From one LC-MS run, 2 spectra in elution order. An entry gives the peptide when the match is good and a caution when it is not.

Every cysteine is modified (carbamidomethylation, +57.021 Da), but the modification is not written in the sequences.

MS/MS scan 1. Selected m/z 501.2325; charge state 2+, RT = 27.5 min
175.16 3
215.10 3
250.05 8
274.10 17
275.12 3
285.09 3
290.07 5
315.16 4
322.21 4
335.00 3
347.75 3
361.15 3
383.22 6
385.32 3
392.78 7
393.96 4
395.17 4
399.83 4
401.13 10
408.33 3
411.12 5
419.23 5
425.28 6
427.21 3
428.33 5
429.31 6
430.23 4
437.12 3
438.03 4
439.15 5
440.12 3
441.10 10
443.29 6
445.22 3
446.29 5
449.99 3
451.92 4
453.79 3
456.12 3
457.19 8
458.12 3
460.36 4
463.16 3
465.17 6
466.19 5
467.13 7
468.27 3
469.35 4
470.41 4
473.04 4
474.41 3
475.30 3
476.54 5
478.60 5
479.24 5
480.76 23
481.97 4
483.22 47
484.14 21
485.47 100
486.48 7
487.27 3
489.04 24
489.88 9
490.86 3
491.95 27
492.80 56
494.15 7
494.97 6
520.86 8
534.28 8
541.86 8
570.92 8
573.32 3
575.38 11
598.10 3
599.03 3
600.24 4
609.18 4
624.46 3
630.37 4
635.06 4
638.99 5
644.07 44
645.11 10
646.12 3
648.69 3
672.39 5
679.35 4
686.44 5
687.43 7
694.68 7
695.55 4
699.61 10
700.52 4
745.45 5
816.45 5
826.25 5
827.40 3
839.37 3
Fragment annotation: y1 at 175.16, y2 at 322.21, b5-H2O at 463.16, b6 at 609.18
ID: AGQHSQAM[+15.9949]R
Confidence: 65%
Other candidates: none close
Precursor neutral mass: 1000.450 Da

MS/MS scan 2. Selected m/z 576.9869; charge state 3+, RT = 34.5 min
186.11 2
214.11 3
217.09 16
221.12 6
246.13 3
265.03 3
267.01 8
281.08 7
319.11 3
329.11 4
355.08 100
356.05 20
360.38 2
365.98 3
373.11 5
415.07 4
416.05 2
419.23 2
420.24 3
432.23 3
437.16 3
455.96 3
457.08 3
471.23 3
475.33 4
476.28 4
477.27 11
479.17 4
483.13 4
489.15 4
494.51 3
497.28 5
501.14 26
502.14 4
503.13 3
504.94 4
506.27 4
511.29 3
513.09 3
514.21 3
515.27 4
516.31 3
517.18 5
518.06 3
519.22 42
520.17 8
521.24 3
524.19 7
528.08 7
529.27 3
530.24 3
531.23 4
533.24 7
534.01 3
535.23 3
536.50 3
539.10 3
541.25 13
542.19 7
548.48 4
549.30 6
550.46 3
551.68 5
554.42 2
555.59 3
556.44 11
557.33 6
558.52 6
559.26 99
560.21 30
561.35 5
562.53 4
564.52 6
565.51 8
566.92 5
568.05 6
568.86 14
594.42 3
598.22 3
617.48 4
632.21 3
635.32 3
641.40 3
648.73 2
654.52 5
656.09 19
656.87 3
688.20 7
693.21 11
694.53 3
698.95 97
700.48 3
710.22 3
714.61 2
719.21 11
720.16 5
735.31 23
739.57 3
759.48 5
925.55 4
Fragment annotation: nothing assigned
ID: unknown
Precursor neutral mass: 1727.939 Da

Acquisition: The material is from Chlorocebus aethiops. The sample: material: affinity-purified beta2 adrenergic receptor fractions, gel band; treatment: Galpha C-terminal peptide affinity purification. Protease for the digest: trypsin. The fragmentation method was CID, and the measurements were made on Orbitrap Fusion. Expect fragment mass errors of up to 0.5 m/z.